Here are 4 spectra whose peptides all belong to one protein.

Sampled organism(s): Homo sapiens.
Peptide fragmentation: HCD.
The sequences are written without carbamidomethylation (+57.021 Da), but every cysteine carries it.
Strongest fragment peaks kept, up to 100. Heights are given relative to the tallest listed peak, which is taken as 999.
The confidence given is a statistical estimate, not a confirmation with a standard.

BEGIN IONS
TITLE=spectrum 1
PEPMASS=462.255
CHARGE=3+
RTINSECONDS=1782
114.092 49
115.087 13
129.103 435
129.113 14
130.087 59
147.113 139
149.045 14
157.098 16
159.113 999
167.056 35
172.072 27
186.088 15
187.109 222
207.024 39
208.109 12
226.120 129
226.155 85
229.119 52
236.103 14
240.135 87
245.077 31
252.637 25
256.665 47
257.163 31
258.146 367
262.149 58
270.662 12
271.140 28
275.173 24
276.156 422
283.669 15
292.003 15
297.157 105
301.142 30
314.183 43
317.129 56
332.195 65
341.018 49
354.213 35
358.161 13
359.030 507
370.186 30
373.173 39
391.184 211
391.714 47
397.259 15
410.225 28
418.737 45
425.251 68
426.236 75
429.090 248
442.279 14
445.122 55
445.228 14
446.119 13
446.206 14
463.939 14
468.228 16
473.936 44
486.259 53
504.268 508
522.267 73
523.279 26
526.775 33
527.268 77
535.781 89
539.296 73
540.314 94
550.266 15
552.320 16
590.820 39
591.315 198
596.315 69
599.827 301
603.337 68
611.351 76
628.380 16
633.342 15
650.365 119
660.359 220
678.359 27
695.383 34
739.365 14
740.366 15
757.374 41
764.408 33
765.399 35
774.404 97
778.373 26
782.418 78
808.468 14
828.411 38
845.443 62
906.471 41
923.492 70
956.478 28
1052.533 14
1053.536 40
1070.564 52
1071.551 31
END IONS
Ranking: {"SVKPQANGVLDEK": "99%"}
Assigned peaks:
a2: 159.113
y4: 504.268
y1-H2O: 129.103
y2: 276.156
y2-H2O: 258.146
y11^2: 599.827
b2: 187.109
y6: 660.359
y3: 391.184
y11-NH3^2: 591.315
y1: 147.113
int(PQ): 226.120
int(PQA): 297.157
y7: 774.404
b5: 540.314
y10^2: 535.781
int(KP): 226.155
b8: 782.418
y10-NH3^2: 527.268
b6: 611.351
y5: 603.337
int(KPQA): 425.251
y8: 845.443
y1-NH3: 130.087
b5-NH3^2: 262.149
y4-H2O: 486.259
int(LD): 229.119
b8^2: 391.714
y7-NH3: 757.374
y3-H2O: 373.173
y11-H2O^2: 590.820
y8-NH3: 828.411
int(KPQ): 354.213
b8-NH3: 765.399
y10-H2O^2: 526.775
b8-H2O: 764.408
int(DE): 245.077
y9-NH3: 956.478
int(NGV): 271.140
int(NG): 172.072
y4^2: 252.637
int(GV): 157.098
int(AN): 186.088
y10-H2O: 1052.533
int(LDE): 358.161
b5^2: 270.662

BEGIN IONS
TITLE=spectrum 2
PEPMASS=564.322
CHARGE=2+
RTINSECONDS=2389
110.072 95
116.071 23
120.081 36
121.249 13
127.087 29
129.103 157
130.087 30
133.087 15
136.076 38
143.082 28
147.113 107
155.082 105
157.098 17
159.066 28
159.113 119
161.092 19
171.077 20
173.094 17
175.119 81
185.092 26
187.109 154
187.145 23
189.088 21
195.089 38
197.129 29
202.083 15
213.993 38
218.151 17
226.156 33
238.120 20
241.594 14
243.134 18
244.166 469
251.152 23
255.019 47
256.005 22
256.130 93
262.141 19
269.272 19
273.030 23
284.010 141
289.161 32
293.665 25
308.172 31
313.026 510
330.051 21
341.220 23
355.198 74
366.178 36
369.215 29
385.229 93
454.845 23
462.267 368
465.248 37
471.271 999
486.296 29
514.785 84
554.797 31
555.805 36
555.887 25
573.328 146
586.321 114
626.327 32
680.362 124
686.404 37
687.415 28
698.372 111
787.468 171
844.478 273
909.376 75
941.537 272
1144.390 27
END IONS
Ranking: {"VSPGTLSIEPK": "99%"}
Assigned peaks:
y9^2: 471.271
y2: 244.166
y9-H2O^2: 462.267
y8: 844.478
y9: 941.537
y7: 787.468
y1-H2O: 129.103
b2: 187.109
y5: 573.328
a2: 159.113
y1: 147.113
int(PG): 155.082
y7-H2O^2: 385.229
int(PGT): 256.130
y10^2: 514.785
y3-H2O: 355.198
y6: 686.404
p-NH3^2: 555.805
y2-H2O: 226.156
y1-NH3: 130.087
y4: 486.296
int(PG-CO): 127.087
int(PGTL): 369.215
int(SP): 185.092
int(PGT-H2O): 238.120
int(IE): 243.134
int(SP-CO): 157.098

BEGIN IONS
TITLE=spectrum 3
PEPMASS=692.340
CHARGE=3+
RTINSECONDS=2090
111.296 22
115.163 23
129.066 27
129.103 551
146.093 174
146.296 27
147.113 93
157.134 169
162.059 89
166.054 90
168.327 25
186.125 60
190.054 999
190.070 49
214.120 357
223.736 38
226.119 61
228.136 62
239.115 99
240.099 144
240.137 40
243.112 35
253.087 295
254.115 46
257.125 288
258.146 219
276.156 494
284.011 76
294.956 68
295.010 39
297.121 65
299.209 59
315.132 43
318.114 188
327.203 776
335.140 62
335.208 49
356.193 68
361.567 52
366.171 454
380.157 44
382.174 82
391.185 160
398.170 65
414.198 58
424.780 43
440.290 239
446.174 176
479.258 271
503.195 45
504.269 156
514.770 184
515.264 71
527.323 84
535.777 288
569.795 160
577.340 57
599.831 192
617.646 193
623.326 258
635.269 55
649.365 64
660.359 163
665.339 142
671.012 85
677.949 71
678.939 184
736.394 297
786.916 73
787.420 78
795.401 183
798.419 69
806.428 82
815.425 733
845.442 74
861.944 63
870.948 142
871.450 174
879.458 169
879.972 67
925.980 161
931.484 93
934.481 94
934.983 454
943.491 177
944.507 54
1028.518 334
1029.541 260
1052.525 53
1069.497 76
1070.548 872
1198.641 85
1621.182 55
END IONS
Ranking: {"[Acetyl]-M[Oxidation]QQGTSSVKPQANGVLDEK": "90%"}
Assigned peaks:
b1: 190.054
y10: 1070.548
y16^2: 815.425
y1-H2O: 129.103
y2: 276.156
y18-NH3^2: 934.983
y14^2: 736.394
int(QQ): 257.125
y10^2: 535.777
y2-H2O: 258.146
y11^2: 599.831
b2: 318.114
y18^2: 943.491
b3: 446.174
y17-NH3^2 13C: 871.450
y17^2: 879.458
y6: 660.359
y3: 391.185
y4: 504.269
y17-NH3^2: 870.948
y18-H2O^2: 934.481
y1: 147.113
a1: 162.059
y11: 1198.641
p-CH4SO^3: 671.012
b3-CH4SO: 382.174
y16-H2O^2: 806.428
y15^2 13C: 787.420
y8: 845.442
y15^2: 786.916
y12^2: 649.365
int(PQ): 226.119
y10-H2O: 1052.525
b2-CH4SO: 254.115
b4: 503.195
int(ANG): 243.112

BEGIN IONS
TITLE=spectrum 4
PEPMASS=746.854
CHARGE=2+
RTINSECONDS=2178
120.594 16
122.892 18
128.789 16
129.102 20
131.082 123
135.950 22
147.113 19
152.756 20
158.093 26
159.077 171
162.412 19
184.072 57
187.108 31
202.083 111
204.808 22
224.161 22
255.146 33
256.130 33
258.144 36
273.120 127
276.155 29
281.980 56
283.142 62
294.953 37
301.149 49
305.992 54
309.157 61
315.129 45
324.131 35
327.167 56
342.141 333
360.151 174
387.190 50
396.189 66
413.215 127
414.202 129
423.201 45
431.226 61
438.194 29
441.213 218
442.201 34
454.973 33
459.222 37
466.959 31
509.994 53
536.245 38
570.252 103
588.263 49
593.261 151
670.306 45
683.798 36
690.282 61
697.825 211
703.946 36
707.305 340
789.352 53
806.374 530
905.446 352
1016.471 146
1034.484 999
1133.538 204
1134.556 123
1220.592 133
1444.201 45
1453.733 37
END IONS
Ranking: {"SANSVEVVNGMEEK": "99%"}
Assigned peaks:
y9: 1034.484
y7: 806.374
y8: 905.446
y6: 707.305
b4-H2O: 342.141
b5-H2O: 441.213
b4: 360.151
b2: 159.077
y5: 593.261
y9-H2O: 1016.471
y11: 1220.592
b3: 273.120
a2: 131.082
int(NS): 202.083
b6-H2O: 570.252
int(NSV-H2O): 283.142
y6-NH3: 690.282
a5: 431.226
int(NS-H2O): 184.072
y7-NH3: 789.352
y3-H2O: 387.190
int(NSV): 301.149
b6: 588.263
b7-NH3: 670.306
y4: 536.245
b5: 459.222
y2-H2O: 258.144
b5-NH3: 442.201
int(SV): 187.108
y2: 276.155
y1-H2O: 129.102
y1: 147.113

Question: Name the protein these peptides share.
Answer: Autophagy-related protein 2 homolog B (ATG2B, Q96BY7).